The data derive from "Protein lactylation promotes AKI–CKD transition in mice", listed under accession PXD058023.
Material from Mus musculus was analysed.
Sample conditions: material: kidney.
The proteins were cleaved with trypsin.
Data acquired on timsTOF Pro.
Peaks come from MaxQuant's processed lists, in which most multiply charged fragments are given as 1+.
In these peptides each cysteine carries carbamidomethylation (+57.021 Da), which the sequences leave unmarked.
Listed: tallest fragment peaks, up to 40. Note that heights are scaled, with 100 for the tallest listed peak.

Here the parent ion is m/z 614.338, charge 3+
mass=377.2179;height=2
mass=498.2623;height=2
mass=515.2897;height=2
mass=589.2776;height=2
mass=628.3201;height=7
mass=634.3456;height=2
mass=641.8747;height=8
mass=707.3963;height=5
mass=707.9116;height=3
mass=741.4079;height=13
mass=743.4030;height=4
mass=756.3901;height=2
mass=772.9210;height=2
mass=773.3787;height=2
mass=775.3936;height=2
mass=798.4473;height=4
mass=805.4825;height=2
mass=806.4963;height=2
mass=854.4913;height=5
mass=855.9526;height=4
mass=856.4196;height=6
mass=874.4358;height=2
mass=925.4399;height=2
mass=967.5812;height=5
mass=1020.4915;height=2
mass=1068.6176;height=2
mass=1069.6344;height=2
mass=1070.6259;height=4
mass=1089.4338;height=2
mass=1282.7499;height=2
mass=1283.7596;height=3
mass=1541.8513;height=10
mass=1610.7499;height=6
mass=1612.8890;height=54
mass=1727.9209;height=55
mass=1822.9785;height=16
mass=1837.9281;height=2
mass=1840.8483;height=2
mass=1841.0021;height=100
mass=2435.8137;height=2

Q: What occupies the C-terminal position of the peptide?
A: Lysine (K)

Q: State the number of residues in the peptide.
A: A total of 15 residues.

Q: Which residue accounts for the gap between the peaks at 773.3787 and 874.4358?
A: The residue matching the gap of 101.0571 is threonine (T), residue mass 101.0477.

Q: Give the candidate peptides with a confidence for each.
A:
#1 IDAQMK(hib)TLLLNHMVK (prob. 90%)

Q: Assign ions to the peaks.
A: 377.2179 (y3) | 628.3201 (y5) | 741.4079 (y6) | 854.4913 (y7) | 967.5812 (y8) | 1068.6176 (y9) | 1282.7499 (y10) | 641.8747 (y10 2+) | 707.3963 (y11 2+) | 1541.8513 (y12) | 1612.8890 (y13) | 1727.9209 (y14) | 773.3787 (b6) | 874.4358 (b7) | 798.4473 (y13-NH3 2+) | 855.9526 (y14-NH3 2+) | 856.4196 (b7-H2O) | 1841.0021 (prec)

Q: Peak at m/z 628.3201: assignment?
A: m/z 628.3201 = y5; the last 5 residues (NHMVK), charge 1+.

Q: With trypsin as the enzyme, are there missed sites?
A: None present.

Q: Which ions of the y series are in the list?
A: y3, y5, y6, y7, y8, y9, y10, y11, y12, y13 and y14.

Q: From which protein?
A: Transforming growth factor-beta-induced protein ig-h3 (Tgfbi, P82198), residues 427 to 441.